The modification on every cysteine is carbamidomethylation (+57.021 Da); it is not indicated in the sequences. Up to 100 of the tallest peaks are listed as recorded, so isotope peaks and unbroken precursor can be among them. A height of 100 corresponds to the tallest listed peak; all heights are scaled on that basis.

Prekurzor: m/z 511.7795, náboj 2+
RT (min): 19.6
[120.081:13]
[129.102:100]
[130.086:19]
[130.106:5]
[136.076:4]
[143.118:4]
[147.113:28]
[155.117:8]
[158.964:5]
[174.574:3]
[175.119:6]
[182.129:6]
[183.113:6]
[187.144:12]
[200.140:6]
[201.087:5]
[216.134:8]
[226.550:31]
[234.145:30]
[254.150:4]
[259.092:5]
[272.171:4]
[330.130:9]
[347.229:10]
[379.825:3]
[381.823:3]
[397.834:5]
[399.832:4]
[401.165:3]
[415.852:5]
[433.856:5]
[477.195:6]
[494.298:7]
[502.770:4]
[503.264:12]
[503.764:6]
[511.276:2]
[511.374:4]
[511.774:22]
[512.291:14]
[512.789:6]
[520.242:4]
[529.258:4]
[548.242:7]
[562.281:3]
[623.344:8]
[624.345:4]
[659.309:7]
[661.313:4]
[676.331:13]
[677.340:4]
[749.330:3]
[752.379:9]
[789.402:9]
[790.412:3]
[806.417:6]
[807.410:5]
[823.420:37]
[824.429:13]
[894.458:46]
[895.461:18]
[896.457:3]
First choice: KAAEEFLSK
Conf.: almost certain, 99%
Modified residues: none
Precursor error: +0.0 ppm
Backbone bonds with an ion: 8 of 8
Order not fixed by the main ion series: none
What each peak is:
- 147.113: y1
- 234.145: y2
- 347.229: y3
- 494.298: y4
- 623.344: y5
- 752.379: y6
- 823.420: y7
- 894.458: y8
- 200.140: b2
- 529.258: b5
- 676.331: b6
- 129.102: y1-H2O
- 130.086: y1-NH3
- 216.134: y2-H2O
- 182.129: b2-H2O
- 183.113: b2-NH3
- 254.150: b3-NH3
- 659.309: b6-NH3
- 502.770: prec-H2O++
- 503.264: prec-NH3++
- 201.087: int AE
- 259.092: int EE
- 330.130: int AEE
- 401.165: int AAEE
- 477.195: int AEEF
- 120.081: imm. F
- 130.106: y1-H2O isotope
- 503.764: prec-NH3++ isotope
- 624.345: y5 isotope
- 677.340: b6 isotope
- 824.429: y7 isotope
- 895.461: y8 isotope
- 896.457: y8 2nd isotope

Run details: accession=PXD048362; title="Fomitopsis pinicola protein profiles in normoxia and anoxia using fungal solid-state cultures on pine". The analysed material came from Fomitopsis pinicola. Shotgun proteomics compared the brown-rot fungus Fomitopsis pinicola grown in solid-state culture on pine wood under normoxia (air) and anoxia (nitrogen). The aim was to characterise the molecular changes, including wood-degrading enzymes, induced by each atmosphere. The proteins had been digested by trypsin. Which instrument? Orbitrap Exploris 480.